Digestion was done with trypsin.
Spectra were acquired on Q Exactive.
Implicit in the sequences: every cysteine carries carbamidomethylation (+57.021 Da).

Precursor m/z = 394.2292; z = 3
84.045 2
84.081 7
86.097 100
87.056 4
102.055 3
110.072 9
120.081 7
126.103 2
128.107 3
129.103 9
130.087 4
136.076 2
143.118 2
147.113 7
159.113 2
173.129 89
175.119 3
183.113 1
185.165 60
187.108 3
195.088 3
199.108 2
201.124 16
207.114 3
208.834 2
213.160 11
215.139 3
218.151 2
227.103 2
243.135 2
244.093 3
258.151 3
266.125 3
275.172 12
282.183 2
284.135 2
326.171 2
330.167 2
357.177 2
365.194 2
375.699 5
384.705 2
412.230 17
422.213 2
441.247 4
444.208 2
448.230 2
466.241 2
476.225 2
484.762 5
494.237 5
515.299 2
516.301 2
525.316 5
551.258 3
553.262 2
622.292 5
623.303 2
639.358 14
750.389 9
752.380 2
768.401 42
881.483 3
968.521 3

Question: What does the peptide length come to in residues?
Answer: The peptide has 11 residues.

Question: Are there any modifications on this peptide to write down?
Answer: Modifications to report: none.

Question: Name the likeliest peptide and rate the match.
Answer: LVSIENIHGAK - 99%

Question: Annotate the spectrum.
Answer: 147.113 is y1; 218.151 is y2; 275.172 is y3; 412.230 is y4; 525.316 is y5; 639.358 is y6; 768.401 is y7; 384.705 is y7 2+; 881.483 is y8; 441.247 is y8 2+; 968.521 is y9; 484.762 is y9 2+; 213.160 is b2; 129.103 is y1-H2O; 130.087 is y1-NH3; 201.124 is y2-NH3; 750.389 is y7-H2O; 375.699 is y7-H2O 2+; 282.183 is b3-H2O; 185.165 is a2; 159.113 is VS-CO internal; 187.108 is VS internal; 195.088 is HG internal; 215.139 is IE-CO internal; 243.135 is IE internal; 244.093 is EN internal; 266.125 is HGA internal; 330.167 is SIE internal; 357.177 is IEN internal; 365.194 is NIH internal; 422.213 is NIHG internal; 444.208 is SIEN internal; 494.237 is ENIH internal; 84.045 is imm. E-H2O; 84.081 is imm. K-NH3; 86.097 is imm. L/I; 87.056 is imm. N; 102.055 is imm. E; 110.072 is imm. H

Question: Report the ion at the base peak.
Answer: The annotation at m/z 86.097 is imm. L/I, which stands for the immonium ion of leucine or isoleucine.